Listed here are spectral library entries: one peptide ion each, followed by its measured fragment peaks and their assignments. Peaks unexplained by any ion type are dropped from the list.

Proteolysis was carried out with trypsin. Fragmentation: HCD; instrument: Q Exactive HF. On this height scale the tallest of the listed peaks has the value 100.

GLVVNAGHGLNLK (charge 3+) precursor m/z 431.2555
143.118, 100 [a2]
147.113, 24 [y1]
171.114, 25 [b2]
341.207, 9 [y6^2+]
462.258, 32 [y9^2+]
511.793, 19 [y10^2+]
544.345, 23 [y5]
561.326, 12 [y11^2+]
681.409, 15 [y6]
738.422, 23 [y7]
809.462, 20 [y8]
923.516, 23 [y9]
Match confidence: 99%

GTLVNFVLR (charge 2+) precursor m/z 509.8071
120.081, 4 [imm(F)]
131.082, 9 [a2]
141.066, 4 [b2-H2O]
158.093, 1 [y1-NH3]
159.077, 9 [b2]
175.119, 12 [y1]
185.165, 15 [internal LV-CO]
187.144, 3 [internal TL-CO]
213.161, 6 [internal LV]
214.119, 2 [internal VN]
215.139, 2 [internal TL]
234.124, 1 [internal NF-CO]
254.151, 45 [b3-H2O]
262.120, 4 [internal NF]
271.176, 3 [y2-NH3]
272.161, 9 [b3]
288.204, 6 [y2]
327.203, 2 [internal LVN]
343.235, 2 [a4]
361.190, 6 [internal VNF]
371.230, 2 [b4]
387.272, 11 [y3]
500.801, 2 [precursor-H2O^2+]
534.342, 20 [y4]
631.360, 8 [y5-NH3]
648.384, 100 [y5]
747.453, 66 [y6]
843.510, 1 [y7-NH3]
860.537, 23 [y7]
Match confidence: 99%

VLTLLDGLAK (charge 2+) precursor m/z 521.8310
129.102, 6 [y1-H2O]
130.086, 3 [y1-NH3]
147.113, 7 [y1]
185.165, 95 [a2]
187.144, 19 [internal LT-CO]
197.129, 4 [internal LT-H2O]
200.141, 2 [y2-H2O]
201.125, 2 [y2-NH3]
213.161, 39 [b2]
215.140, 11 [internal LT]
218.151, 10 [y2]
286.141, 5 [internal LDG]
296.199, 9 [b3-H2O]
310.213, 3 [internal LTL-H2O]
314.209, 8 [b3]
328.224, 2 [internal LTL]
331.236, 4 [y3]
357.178, 4 [internal DGLA]
371.231, 2 [y4-NH3]
388.257, 22 [y4]
399.226, 3 [internal LLDG]
409.281, 2 [b4-H2O]
463.290, 10 [y9-H2O^2+]
503.283, 21 [y5]
512.825, 7 [precursor-H2O^2+]
616.369, 47 [y6]
729.452, 34 [y7]
812.490, 4 [y8-H2O]
830.501, 100 [y8]
925.578, 4 [y9-H2O]
943.584, 14 [y9]
Match confidence: 99%